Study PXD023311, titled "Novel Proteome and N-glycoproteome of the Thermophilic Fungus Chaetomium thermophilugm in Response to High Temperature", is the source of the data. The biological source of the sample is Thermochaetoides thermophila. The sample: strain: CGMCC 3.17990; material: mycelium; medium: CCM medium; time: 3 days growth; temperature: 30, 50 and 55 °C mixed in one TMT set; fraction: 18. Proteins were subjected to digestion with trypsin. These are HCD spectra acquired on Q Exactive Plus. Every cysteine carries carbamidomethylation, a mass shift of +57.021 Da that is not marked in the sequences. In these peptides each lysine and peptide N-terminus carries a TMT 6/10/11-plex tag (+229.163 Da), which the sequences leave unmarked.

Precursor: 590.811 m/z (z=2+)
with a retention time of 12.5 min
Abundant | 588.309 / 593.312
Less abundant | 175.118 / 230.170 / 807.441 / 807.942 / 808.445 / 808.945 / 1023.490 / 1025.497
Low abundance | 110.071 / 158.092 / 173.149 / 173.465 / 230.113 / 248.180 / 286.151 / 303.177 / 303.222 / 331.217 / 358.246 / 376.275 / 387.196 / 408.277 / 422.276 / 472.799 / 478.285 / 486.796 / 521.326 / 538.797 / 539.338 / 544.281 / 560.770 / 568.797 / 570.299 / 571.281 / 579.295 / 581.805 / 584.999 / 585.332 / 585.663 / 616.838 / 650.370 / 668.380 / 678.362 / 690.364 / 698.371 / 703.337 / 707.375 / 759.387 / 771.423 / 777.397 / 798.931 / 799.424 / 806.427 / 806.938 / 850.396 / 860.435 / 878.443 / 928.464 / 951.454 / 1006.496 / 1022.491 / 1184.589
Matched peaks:
158.092	y1-NH3
175.118	y1
230.113	internal TQ
230.170	tag ion
286.151	y2-NH3
303.177	y2
303.222	a1
331.217	b1
387.196	y3-NH3
478.285	b2
570.299	y5-H2O
571.281	y5-NH3
581.805	prec-H2O^2
588.309	y5
593.312	b3
690.364	b4
703.337	y6
759.387	b5-H2O
777.397	b5
850.396	y7
860.435	b6-H2O
878.443	b6
1006.496	b7
Match: TFDPSTQR
Conf.: 0.99
Intensity explained: 62%
Source protein: TOG domain-containing protein (CTHT_0003510, G0RZM7)
Protein's organism: Chaetomium thermophilum
Measured neutral mass: 1179.607 Da